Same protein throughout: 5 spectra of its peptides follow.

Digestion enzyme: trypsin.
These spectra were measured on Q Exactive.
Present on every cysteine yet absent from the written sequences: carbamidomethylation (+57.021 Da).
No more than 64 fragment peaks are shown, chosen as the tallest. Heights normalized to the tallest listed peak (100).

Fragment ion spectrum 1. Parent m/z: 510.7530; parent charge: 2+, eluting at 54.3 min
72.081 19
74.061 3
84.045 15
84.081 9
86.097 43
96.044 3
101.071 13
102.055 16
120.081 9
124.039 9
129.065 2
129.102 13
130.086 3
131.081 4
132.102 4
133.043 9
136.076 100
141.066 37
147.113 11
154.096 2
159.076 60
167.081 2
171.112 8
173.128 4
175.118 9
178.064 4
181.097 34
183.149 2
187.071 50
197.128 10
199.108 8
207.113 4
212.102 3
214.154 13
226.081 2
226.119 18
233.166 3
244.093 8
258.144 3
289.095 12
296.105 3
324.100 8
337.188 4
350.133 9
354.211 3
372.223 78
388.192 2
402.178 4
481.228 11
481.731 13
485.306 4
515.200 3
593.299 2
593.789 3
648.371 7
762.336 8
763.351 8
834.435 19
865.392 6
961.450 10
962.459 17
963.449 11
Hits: {"GEGEYIPQK": 0.99}
Fragment assignments: 147.113 [y1] | 372.223 [y3] | 485.306 [y4] | 648.371 [y5] | 834.435 [y7] | 187.071 [b2] | 244.093 [b3] | 129.102 [y1-18] | 130.086 [y1-17] | 258.144 [y2-17] | 354.211 [y3-18] | 226.081 [b3-18] | 159.076 [a2] | 226.119 [int(PQ)] | 350.133 [int(GEY)] | 84.045 [imm(E-18)] | 84.081 [imm(K-17)] | 86.097 [imm(L/I)] | 101.071 [imm(Q)] | 102.055 [imm(E)] | 136.076 [imm(Y)]

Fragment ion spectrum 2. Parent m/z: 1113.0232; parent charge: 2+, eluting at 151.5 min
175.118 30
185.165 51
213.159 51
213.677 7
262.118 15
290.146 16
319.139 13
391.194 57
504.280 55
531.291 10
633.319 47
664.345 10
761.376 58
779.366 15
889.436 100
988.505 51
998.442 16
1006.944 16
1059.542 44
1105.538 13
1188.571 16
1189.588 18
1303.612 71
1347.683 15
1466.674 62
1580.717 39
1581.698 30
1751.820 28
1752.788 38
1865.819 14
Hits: {"VIFNGNNYDEAVQQELTDR": 0.99}
Fragment assignments: 175.118 [y1] | 290.146 [y2] | 391.194 [y3] | 504.280 [y4] | 633.319 [y5] | 761.376 [y6] | 889.436 [y7] | 988.505 [y8] | 1059.542 [y9] | 1303.612 [y11] | 1466.674 [y12] | 1580.717 [y13] | 1865.819 [y16] | 1006.944 [y17^2] | 213.159 [b2] | 531.291 [b5] | 998.442 [y17-17^2] | 185.165 [a2] | 262.118 [int(FN)] | 319.139 [int(FNG)]

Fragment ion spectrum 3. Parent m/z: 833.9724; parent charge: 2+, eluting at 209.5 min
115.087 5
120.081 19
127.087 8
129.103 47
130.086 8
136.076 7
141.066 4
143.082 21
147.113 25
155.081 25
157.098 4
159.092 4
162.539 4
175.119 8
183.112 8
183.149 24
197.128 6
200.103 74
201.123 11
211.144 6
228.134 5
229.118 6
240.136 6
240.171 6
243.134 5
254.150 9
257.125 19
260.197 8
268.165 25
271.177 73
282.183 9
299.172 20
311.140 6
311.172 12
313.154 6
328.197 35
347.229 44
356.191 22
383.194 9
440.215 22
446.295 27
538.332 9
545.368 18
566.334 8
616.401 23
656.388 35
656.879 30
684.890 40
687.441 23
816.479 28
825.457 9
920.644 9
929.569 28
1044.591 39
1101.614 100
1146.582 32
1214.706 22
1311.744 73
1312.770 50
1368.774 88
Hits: {"AAGVGPLGDLEAAVVSLK": 0.99}
Fragment assignments: 147.113 [y1] | 260.197 [y2] | 347.229 [y3] | 446.295 [y4] | 545.368 [y5] | 616.401 [y6] | 687.441 [y7] | 816.479 [y8] | 929.569 [y9] | 1044.591 [y10] | 1101.614 [y11] | 1214.706 [y12] | 1311.744 [y13] | 656.388 [y13^2] | 1368.774 [y14] | 684.890 [y14^2] | 143.082 [b2] | 200.103 [b3] | 299.172 [b4] | 356.191 [b5] | 566.334 [b7] | 129.103 [y1-18] | 130.086 [y1-17] | 115.087 [a2] | 271.177 [a4] | 328.197 [a5] | 538.332 [a7] | 825.457 [precursor-17^2] | 127.087 [int(GP-28)] | 155.081 [int(GP)] | 157.098 [int(GV)] | 183.112 [int(SL-18)] | 183.149 [int(PL-28)] | 201.123 [int(SL)] | 211.144 [int(PL)] | 228.134 [int(AGV)] | 229.118 [int(DL)] | 243.134 [int(LE)] | 254.150 [int(VGP)] | 268.165 [int(GPL)] | 311.172 [int(GVGP)] | 383.194 [int(PLGD)]

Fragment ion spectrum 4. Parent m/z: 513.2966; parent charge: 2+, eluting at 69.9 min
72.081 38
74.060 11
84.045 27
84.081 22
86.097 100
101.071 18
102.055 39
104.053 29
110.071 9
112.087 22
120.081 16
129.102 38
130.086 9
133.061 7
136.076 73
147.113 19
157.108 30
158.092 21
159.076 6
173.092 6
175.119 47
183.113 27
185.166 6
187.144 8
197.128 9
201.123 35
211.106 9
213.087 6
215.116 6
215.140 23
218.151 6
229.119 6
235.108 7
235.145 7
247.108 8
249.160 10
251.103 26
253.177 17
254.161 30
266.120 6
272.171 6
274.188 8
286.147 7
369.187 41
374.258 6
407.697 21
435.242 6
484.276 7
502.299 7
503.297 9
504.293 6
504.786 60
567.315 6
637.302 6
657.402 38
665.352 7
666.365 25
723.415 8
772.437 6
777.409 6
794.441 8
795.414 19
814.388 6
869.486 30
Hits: {"RPDLQLAGR": 0.99}
Fragment assignments: 175.119 [y1] | 657.402 [y6] | 772.437 [y7] | 869.486 [y8] | 435.242 [y8^2] | 254.161 [b2] | 369.187 [b3] | 723.415 [b6] | 794.441 [b7] | 157.108 [y1-18] | 158.092 [y1-17] | 215.116 [y2-17] | 286.147 [y3-17] | 504.293 [precursor-18^2] | 504.786 [precursor-17^2] | 567.315 [int(PDLQL)] | 84.045 [imm(Q-17)] | 86.097 [imm(L/I)] | 101.071 [imm(Q)] | 112.087 [imm(R-17)]

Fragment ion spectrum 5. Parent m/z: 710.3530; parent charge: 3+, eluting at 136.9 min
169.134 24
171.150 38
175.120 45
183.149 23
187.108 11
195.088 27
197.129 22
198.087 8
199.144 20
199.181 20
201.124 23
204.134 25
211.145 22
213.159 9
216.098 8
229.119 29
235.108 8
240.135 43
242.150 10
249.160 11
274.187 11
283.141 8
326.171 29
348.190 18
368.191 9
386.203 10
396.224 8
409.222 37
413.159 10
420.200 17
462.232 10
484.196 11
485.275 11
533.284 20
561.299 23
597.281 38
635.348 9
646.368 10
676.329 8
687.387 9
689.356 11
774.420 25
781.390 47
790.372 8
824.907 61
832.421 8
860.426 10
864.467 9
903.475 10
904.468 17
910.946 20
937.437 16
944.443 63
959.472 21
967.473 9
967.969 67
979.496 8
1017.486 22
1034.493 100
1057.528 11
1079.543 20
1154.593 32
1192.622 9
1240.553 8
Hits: {"HGM(ox)AALLQEKPFNDVNGSGK": 0.99}
Fragment assignments: 204.134 [y2] | 348.190 [y4] | 462.232 [y5] | 561.299 [y6] | 676.329 [y7] | 790.372 [y8] | 937.437 [y9] | 1034.493 [y10] | 195.088 [b2] | 413.159 [b4] | 484.196 [b5] | 597.281 [b6] | 967.473 [b9] | 1192.622 [b11] | 187.108 [y2-17] | 959.472 [y18-17^2] | 420.200 [b5-64] | 533.284 [b6-64] | 646.368 [b7-64] | 903.475 [b9-64] | 910.946 [b17-18^2] | 368.191 [int(QEK-18)] | 386.203 [int(QEK)]

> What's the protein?
GS catalytic domain-containing protein (GLNN, B8CGK1, Thalassiosira pseudonana).

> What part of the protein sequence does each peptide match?
RPDLQLAGR (145-153), HGMAALLQEKPFNDVNGSGK (240-259), GEGEYIPQK (350-358), VIFNGNNYDEAVQQELTDR (444-462), AAGVGPLGDLEAAVVSLK (533-550).

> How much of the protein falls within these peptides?
Covered: 75 of 624 residues = 12%.